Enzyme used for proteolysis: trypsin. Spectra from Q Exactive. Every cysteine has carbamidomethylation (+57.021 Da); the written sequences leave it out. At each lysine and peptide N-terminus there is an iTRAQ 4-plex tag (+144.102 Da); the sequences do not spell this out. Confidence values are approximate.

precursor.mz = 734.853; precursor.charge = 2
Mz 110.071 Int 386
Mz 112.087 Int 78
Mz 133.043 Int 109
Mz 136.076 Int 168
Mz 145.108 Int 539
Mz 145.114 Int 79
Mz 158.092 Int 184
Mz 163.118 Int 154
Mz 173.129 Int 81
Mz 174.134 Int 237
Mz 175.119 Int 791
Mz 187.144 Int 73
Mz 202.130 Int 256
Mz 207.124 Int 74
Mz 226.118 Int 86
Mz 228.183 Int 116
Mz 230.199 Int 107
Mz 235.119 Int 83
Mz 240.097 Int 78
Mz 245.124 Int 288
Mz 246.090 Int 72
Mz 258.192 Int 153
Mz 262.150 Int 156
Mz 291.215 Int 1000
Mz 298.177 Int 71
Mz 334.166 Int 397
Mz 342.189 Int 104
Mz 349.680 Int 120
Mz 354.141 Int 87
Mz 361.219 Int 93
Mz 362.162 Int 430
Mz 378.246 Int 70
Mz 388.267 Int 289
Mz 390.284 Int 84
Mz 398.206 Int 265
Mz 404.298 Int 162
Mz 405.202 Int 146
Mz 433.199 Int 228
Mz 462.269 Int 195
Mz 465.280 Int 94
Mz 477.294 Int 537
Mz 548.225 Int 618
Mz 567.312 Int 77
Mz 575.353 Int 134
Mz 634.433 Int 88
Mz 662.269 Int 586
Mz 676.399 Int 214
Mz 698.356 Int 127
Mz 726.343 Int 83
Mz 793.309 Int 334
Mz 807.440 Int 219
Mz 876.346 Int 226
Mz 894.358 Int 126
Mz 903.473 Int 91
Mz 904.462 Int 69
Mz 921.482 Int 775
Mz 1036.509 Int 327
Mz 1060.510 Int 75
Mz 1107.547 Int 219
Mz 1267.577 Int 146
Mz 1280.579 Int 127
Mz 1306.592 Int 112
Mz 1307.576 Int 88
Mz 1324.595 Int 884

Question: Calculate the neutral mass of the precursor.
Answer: 1467.691 Da; that is (m/z − 1.00728) times 2.

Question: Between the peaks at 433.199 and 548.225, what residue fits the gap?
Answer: Subtraction gives 115.026, which matches the residue mass of aspartate (D) (115.027).

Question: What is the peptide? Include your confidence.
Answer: GCADNMTLTVSR 0.99

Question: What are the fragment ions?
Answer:
| m/z | ion |
|---|---|
| 112.087 | imm(R-NH3) |
| 133.043 | imm(C(cam)) |
| 145.108 | whole tag |
| 158.092 | y1-NH3+ |
| 174.134 | a1+ |
| 175.119 | y1+ |
| 202.130 | b1+ |
| 245.124 | y2-NH3+ |
| 246.090 | int. NM |
| 262.150 | y2+ |
| 334.166 | a2+ |
| 361.219 | y3+ |
| 362.162 | b2+ |
| 405.202 | a3+ |
| 433.199 | b3+ |
| 462.269 | y4+ |
| 548.225 | b4+ |
| 575.353 | y5+ |
| 662.269 | b5+ |
| 676.399 | y6+ |
| 726.343 | parent-NH3++ |
| 793.309 | b6+ |
| 807.440 | y7+ |
| 876.346 | b7-H2O+ |
| 894.358 | b7+ |
| 903.473 | y8-H2O+ |
| 904.462 | y8-NH3+ |
| 921.482 | y8+ |
| 1036.509 | y9+ |
| 1107.547 | y10+ |
| 1267.577 | y11+ |

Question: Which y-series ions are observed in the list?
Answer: y1, y2, y3, y4, y5, y6, y7, y8, y9, y10 and y11.